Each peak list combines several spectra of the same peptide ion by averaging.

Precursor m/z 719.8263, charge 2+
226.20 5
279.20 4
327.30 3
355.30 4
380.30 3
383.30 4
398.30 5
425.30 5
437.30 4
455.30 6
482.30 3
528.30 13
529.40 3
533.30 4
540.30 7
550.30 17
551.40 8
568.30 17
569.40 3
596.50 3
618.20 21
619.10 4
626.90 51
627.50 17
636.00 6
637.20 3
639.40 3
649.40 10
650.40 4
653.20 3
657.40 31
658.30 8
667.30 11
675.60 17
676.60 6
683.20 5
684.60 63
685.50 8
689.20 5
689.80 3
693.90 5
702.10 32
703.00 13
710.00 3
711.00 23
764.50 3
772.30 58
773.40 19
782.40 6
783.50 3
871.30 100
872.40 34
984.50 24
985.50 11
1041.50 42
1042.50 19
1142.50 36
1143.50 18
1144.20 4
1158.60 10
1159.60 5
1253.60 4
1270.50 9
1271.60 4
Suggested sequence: APQTGIVDECCFR
Estimated confidence: very high, 99%
Mods: none | Chemical formula: C60H95N17O20S2 | Monoisotopic mass: 1437.6381 Da | Share of listed intensity explained: 79% | Organism: Homo sapiens | Order not fixed by the main ion series: C11-R13
Labelled peaks:
226.20 5 (unassigned)
279.20 4 (b3-18)
327.30 3 (unassigned)
355.30 4 (unassigned)
380.30 3 (b4-18)
383.30 4 (unassigned)
398.30 5 (b4)
425.30 5 (y3)
437.30 4 (b5-18)
455.30 6 (b5)
482.30 3 (unassigned)
528.30 13 (y4)
529.40 3 (y4 isotope)
533.30 4 (unassigned)
540.30 7 (a6)
550.30 17 (b6-18)
551.40 8 (unassigned)
568.30 17 (b6)
569.40 3 (b6 isotope)
596.50 3 (unassigned)
618.20 21 (unassigned)
619.10 4 (unassigned)
626.90 51 (y11-18^2)
627.50 17 (unassigned)
636.00 6 (y11^2)
637.20 3 (unassigned)
639.40 3 (unassigned)
649.40 10 (b7-18)
650.40 4 (unassigned)
653.20 3 (unassigned)
657.40 31 (y5)
658.30 8 (y5 isotope)
667.30 11 (b7)
675.60 17 (y12-18^2)
676.60 6 (unassigned)
683.20 5 (unassigned)
684.60 63 (y12^2)
685.50 8 (unassigned)
689.20 5 (unassigned)
689.80 3 (unassigned)
693.90 5 (unassigned)
702.10 32 (unassigned)
703.00 13 (unassigned)
710.00 3 (unassigned)
711.00 23 (precursor-18^2)
764.50 3 (b8-18)
772.30 58 (y6)
773.40 19 (y6 isotope)
782.40 6 (b8)
783.50 3 (b8 isotope)
871.30 100 (y7)
872.40 34 (y7 isotope)
984.50 24 (y8)
985.50 11 (y8 isotope)
1041.50 42 (y9)
1042.50 19 (y9 isotope)
1142.50 36 (y10)
1143.50 18 (y10 isotope)
1144.20 4 (unassigned)
1158.60 10 (unassigned)
1159.60 5 (unassigned)
1253.60 4 (y11-17)
1270.50 9 (y11)
1271.60 4 (y11 isotope)

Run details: Organism of origin: Homo sapiens. Precursor fragmentation: CID. Low-resolution MS/MS; allow 0.5 m/z on fragment masses.